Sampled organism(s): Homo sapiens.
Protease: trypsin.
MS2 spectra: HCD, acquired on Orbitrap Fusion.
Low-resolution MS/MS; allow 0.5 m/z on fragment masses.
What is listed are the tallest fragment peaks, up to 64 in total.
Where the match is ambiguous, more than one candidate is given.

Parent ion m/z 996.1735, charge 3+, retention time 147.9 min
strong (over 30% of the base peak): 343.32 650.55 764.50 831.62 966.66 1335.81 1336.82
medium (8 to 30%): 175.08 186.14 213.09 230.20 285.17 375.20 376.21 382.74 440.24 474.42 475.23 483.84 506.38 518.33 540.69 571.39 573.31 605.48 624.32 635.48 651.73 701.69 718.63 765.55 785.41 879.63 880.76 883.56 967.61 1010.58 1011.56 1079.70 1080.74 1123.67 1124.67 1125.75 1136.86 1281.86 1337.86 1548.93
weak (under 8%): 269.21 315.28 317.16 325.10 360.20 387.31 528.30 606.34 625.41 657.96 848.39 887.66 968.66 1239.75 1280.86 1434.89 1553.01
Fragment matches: 175.08 is y1; 375.20 is y3; 635.48 is y5; 764.50 is y6; 879.63 is y7; 1010.58 is y8; 1123.67 is y9; 1335.81 is y11; 1434.89 is y12; 1548.93 is y13; 343.32 is b1; 269.21 is b3^2; 650.55 is b4; 966.66 is b7; 483.84 is b7^2; 1079.70 is b8; 1136.86 is b9; 1280.86 is b11; 1553.01 is b14; 315.28 is a1; 382.74 is y6^2 or b5^2; 651.73 is b4 M+1; 765.55 is y6 M+1; 880.76 is y7 M+1; 967.61 is b7 M+1; 1011.56 is y8 M+1; 1080.74 is b8 M+1; 1336.82 is y11 M+1
Proposed peptides:
  (+229.16)-LPPLNSDIGGSSANVPDLMDEFIAER [99%]
Molecular formula: C127[13C]4H209N32[15N]O44S
Theoretical neutral mass: 2985.4956 Da
Precursor error: +1.0 ppm
Intensity explained: 60%
Bond coverage: 17 of 25
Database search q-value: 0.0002
Measured neutral mass: 2985.499 Da
Order not shown by the fragments: N5-D7, G10-S11, S12-A13, P16-D17, F22-I23, A24-E25